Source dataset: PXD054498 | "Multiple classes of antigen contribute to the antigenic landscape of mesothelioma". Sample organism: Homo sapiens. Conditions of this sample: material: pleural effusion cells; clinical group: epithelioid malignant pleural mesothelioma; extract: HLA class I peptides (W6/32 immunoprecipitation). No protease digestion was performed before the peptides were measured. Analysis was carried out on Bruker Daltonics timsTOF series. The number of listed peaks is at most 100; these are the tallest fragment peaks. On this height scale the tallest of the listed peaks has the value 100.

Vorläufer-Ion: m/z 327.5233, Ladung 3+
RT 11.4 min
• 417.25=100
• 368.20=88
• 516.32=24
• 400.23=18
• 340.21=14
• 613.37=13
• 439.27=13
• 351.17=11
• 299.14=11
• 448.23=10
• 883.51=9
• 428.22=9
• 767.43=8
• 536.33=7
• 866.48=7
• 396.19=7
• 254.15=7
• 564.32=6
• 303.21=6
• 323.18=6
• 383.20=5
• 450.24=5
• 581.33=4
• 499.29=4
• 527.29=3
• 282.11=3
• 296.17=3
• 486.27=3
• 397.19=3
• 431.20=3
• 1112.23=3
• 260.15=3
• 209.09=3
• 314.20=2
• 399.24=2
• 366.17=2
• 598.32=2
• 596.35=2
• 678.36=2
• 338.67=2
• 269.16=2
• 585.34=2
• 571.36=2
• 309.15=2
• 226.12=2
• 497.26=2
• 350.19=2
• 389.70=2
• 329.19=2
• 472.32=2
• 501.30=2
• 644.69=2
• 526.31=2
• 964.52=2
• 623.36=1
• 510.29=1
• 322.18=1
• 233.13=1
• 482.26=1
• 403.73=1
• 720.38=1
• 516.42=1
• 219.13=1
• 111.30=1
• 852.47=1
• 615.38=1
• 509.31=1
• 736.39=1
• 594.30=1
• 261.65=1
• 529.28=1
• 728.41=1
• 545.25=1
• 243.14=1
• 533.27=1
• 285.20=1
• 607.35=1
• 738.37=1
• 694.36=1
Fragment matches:
m/z 233.13: b(4)^2
m/z 243.14: y(6)^3
m/z 254.15: b(2)
m/z 285.20: y(2)-H2O
m/z 303.21: y(2)
m/z 340.21: a(3)
m/z 350.19: b(3)-H2O
m/z 351.17: b(3)-NH3
m/z 368.20: b(3)
m/z 399.24: y(3)-H2O
m/z 400.23: y(3)-NH3
m/z 403.73: b(7)^2
m/z 417.25: y(3)
m/z 439.27: internal PVNK
m/z 448.23: b(4)-NH3
m/z 499.29: y(4)-NH3
m/z 516.32: y(4)
m/z 536.33: a(5)
m/z 564.32: b(5)
m/z 596.35: y(5)-NH3
m/z 613.37: y(5)
m/z 678.36: b(6)
m/z 866.48: y(7)-NH3
m/z 883.51: y(7)
Peptide call: PRNPVNKR (0.90)
Mods: none | Formula: C41H73N17O11 | Theoretical neutral mass: 979.5675 Da | Bonds covered: 7 of 7 | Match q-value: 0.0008 | Stretches of unproven order: none